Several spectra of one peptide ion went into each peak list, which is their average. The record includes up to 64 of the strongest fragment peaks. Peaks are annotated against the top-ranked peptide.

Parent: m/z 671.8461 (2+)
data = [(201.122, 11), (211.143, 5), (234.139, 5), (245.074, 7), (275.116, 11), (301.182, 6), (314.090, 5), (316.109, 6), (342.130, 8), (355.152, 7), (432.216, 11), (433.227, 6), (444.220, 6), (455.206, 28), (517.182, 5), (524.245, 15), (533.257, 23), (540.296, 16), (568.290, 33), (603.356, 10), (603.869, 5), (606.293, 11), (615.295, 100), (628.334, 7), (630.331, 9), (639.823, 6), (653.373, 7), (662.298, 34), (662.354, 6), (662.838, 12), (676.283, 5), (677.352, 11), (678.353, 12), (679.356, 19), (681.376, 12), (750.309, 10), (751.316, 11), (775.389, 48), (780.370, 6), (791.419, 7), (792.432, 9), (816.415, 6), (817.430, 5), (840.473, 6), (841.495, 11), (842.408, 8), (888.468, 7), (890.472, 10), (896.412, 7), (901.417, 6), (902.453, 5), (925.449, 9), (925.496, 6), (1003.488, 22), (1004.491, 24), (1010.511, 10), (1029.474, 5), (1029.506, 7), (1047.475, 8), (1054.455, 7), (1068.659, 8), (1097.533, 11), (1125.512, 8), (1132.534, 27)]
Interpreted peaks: 432.216: y4 | 533.257: y5 | 662.298: y6 | 775.389: y7 | 888.468: y8 | 1003.488: y9 | 1132.534: y10 | 615.295: y11 2+ | 211.143: b2 | 455.206: b4 | 568.290: b5 | 681.376: b6 | 606.293: y11-H2O 2+ | 540.296: a5 | 653.373: a6 | 662.838: prec-H2O 2+ | 245.074: internal-ED | 342.130: internal-PED | 433.227: y4 isotope | 1004.491: y9 isotope
Top candidate: LPEDLLETAGER
Match confidence: 0.99
Formula: C57H95N15O22; Theoretical neutral mass: 1341.6776 Da; Order not fixed by the main ion series: A9-R12

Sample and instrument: Sample: Zea mays. Dissociation method: CID.